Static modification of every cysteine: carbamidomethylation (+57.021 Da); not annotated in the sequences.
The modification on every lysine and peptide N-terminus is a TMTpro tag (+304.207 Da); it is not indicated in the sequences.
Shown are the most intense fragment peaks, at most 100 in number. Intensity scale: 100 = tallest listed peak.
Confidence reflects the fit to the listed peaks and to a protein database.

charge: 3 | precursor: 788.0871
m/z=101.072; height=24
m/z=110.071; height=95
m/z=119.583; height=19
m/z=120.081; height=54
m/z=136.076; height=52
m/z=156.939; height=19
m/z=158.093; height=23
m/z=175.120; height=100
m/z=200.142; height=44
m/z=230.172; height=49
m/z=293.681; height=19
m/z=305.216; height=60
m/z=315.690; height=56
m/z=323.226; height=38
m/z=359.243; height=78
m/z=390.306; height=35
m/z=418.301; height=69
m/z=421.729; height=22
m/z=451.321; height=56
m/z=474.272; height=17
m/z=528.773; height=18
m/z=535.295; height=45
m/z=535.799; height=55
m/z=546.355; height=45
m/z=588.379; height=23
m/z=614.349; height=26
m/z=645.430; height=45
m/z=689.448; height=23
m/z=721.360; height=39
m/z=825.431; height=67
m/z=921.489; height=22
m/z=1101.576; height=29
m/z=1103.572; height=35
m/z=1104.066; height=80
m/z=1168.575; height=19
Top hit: IQVFEGAEDNLPDRDALR
ID confidence: very strong, 99%
Theoretical neutral mass: 2361.2249 Da
Backbone bonds with an ion: 10 of 17
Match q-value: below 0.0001
From protein: Glycerate kinase (Glyctk, A0A0R4J1H2)
Protein positions: 136-153
Species: Mus musculus
Measured neutral mass: 2361.239 Da
Order not fixed by the main ion series: F4-E5, G6-D9, N10-L11, P12-D13, A16-L17
Peak annotations: 175.120 is y1+; 359.243 is y3+; 474.272 is y4+; 315.690 is y5++; 421.729 is y7++; 535.295 is y9++; 721.360 is y13++; 418.301 is b1+; 546.355 is b2+; 645.430 is b3+; 158.093 is y1-NH3+; 825.431 is y7-NH3+; 390.306 is a1+; 101.072 is imm Q; 120.081 is imm F; 305.216 is tag ion; 535.799 is y9++ isotope

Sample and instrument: Derived from Mus musculus. Sample details: material: medial prefrontal cortex. Protein cleavage by trypsin. MS/MS acquired on Orbitrap Fusion Lumos.